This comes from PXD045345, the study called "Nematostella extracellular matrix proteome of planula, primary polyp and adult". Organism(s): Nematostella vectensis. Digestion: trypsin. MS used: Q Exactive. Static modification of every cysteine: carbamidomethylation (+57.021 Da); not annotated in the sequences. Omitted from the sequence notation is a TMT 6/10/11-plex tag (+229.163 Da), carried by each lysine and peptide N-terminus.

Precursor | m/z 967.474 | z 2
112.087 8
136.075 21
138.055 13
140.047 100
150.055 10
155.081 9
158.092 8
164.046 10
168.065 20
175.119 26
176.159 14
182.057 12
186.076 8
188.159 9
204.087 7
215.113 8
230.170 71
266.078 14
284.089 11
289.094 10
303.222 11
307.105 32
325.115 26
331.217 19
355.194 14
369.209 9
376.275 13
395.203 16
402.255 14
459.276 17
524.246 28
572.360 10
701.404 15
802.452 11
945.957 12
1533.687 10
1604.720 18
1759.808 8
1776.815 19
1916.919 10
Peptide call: TAGLETYTSAADEYGR (almost certain)
Modified residues: only the fixed ones | Chemical formula: C80[13C]4H129N20[15N]O31 | Share of listed intensity explained: 42% | Bonds covered: 9 of 15 | Protein match: Uncharacterized protein (NEMVEDRAFT_v1g239910, A7RQ49) | Species: Nematostella vectensis | Measured neutral mass: 1932.933 Da | Order not shown by the fragments: Y7-D12, Y14-G15
Peak labels:
- 112.087: Imm-R-17
- 136.075: Imm-Y
- 158.092: y1-17
- 175.119: y1
- 215.113: y2-17
- 230.170: cleaved tag
- 303.222: a1
- 331.217: b1
- 395.203: y3
- 402.255: b2
- 459.276: b3
- 524.246: y4
- 572.360: b4
- 701.404: b5
- 802.452: b6
- 1759.808: b15